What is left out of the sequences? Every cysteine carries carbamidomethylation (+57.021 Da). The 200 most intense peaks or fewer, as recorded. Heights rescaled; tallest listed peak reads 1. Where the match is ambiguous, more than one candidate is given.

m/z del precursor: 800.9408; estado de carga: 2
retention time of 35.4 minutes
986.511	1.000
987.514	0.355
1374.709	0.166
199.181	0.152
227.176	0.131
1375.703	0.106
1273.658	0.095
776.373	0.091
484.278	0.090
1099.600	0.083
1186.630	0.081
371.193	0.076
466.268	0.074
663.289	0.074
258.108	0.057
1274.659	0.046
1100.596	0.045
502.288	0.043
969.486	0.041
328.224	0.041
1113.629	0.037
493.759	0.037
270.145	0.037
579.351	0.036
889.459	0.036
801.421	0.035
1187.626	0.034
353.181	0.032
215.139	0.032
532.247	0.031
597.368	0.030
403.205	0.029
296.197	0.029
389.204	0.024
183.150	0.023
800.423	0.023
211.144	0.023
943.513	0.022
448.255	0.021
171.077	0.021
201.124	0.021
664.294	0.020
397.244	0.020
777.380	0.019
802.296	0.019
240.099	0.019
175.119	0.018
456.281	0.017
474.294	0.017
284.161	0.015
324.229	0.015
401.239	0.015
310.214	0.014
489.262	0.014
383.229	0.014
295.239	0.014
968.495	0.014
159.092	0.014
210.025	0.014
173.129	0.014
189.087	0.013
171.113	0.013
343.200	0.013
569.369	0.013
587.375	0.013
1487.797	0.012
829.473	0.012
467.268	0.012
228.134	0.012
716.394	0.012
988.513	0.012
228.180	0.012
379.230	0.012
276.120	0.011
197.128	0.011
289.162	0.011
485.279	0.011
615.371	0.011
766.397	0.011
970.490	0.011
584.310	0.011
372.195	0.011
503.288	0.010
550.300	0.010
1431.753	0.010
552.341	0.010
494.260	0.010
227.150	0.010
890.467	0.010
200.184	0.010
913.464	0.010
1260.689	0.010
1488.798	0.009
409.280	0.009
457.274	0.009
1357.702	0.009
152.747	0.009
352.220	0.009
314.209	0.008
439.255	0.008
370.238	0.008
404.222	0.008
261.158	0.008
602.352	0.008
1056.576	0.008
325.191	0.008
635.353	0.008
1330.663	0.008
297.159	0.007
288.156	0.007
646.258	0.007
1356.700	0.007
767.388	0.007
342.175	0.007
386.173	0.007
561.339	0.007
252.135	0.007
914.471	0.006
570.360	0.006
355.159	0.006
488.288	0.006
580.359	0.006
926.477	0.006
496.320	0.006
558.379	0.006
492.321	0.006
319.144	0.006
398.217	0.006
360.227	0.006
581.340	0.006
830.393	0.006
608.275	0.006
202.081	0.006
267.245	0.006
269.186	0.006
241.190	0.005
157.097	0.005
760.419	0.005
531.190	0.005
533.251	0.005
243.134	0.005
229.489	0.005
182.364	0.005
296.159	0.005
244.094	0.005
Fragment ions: 171.077 [internal TS-H2O], 173.129 [internal SL-CO], 175.119 [y1], 183.150 [internal LP-CO], 189.087 [internal TS], 197.128 [internal LT-H2O], 199.181 [a2], 200.184 [a2 iso1], 201.124 [internal SL], 211.144 [internal LP], 215.139 [internal LT], 227.176 [b2], 228.180 [b2 iso1], 244.094 [internal EN], 258.108 [internal TSS-H2O], 270.145 [internal SSL-H2O], 276.120 [internal TSS], 288.156 [internal SSL], 289.162 [y2], 310.214 [b3-H2O], 324.229 [internal LPI], 328.224 [b3], 389.204 [internal LTSS], 397.244 [b4-H2O], 403.205 [y3], 474.294 [a5], 484.278 [b5-H2O], 485.279 [b5-H2O iso1], 493.759 [y8^2], 494.260 [y8^2 iso1], 502.288 [b5], 503.288 [b5 iso1], 532.247 [y4], 533.251 [y4 iso1], 550.300 [y9^2], 584.310 [internal PIIME], 587.375 [a6], 597.368 [b6-H2O], 615.371 [b6], 646.258 [y5-NH3], 663.289 [y5], 664.294 [y5 iso1], 776.373 [y6], 777.380 [y6 iso1], 889.459 [y7], 890.467 [y7 iso1], 968.495 [y8-H2O], 969.486 [y8-NH3], 970.490 [y8-NH3 iso1], 986.511 [y8], 987.514 [y8 iso1], 988.513 [y8 iso2], 1099.600 [y9], 1100.596 [y9 iso1], 1186.630 [y10], 1187.626 [y10 iso1], 1273.658 [y11], 1274.659 [y11 iso1], 1356.700 [y12-H2O], 1357.702 [y12-H2O iso1], 1374.709 [y12], 1375.703 [y12 iso1], 1487.797 [y13], 1488.798 [y13 iso1]
Best hit: ILTSSLPIIMENNR (secure, 99%)
PTMs: none | Chemical formula: C69H121N19O22S | Theoretical neutral mass: 1599.8654 Da | Mass error: +1.0 ppm | Explained intensity: 77% | Bonds covered: 13 of 13 | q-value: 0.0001 | Observed mass: 1599.867 Da | Residues the ladder does not order: none
Likely interfering peptide: AVGNFGLNLNIENVK [z=2] - 171.113 [b2], 228.134 [b3], 360.227 [y3], 602.352 [y5], 716.394 [y6], 1113.629 [y10], 1260.689 [y11], 1431.753 [y13]

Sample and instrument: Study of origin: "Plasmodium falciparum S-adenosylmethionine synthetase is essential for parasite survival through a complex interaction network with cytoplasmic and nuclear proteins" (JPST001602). Conditions of this sample: organism: Plasmodium falciparum; strain: NF54; extract: streptavidin pull-down of biotinylated proteins; method: nanoLC-MS/MS Orbitrap Exploris 480 DDA positive mode. The protein sample was treated with trypsin for digestion. Acquired with HCD fragmentation.